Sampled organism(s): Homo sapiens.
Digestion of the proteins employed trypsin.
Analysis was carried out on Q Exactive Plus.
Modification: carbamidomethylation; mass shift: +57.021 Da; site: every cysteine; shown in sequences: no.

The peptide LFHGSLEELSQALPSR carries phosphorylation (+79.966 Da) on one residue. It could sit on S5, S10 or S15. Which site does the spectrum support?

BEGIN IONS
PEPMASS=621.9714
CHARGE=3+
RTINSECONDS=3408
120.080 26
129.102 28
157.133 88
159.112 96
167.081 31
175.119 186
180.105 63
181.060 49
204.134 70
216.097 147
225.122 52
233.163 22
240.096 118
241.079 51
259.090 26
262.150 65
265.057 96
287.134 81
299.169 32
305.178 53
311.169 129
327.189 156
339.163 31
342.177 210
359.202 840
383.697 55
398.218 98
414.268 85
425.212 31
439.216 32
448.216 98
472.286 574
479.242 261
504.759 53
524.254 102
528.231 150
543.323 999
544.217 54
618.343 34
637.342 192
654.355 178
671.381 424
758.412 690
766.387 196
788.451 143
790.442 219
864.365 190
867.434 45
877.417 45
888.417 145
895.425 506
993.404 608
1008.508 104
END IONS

The evidence from y7 at 758.412, b7 at 864.365 and b8 at 993.404 fits S5 and not S10. Checked against y3 at 359.202, y5 at 543.323 and y7 at 758.412: S5 fits, no fit for S15. The location is S5: LFHGS(+79.97)LEELSQALPSR.

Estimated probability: 99%
Assignments:
120.080  immonium F
175.119  y1
180.105  y3²⁺
216.097  internal-SQ
233.163  a2
259.090  internal-EE
262.150  y2
287.134  internal-SQA
327.189  y6-H2O²⁺
342.177  y3-NH3
359.202  y3
383.697  b7-H3PO4²⁺
398.218  b3
448.216  b8-H3PO4²⁺
472.286  y4
504.759  b9-H3PO4²⁺
524.254  b5-H3PO4
543.323  y5
637.342  b6-H3PO4
654.355  y6-NH3
671.381  y6
758.412  y7
766.387  b7-H3PO4
864.365  b7
895.425  b8-H3PO4
993.404  b8
1008.508  b9-H3PO4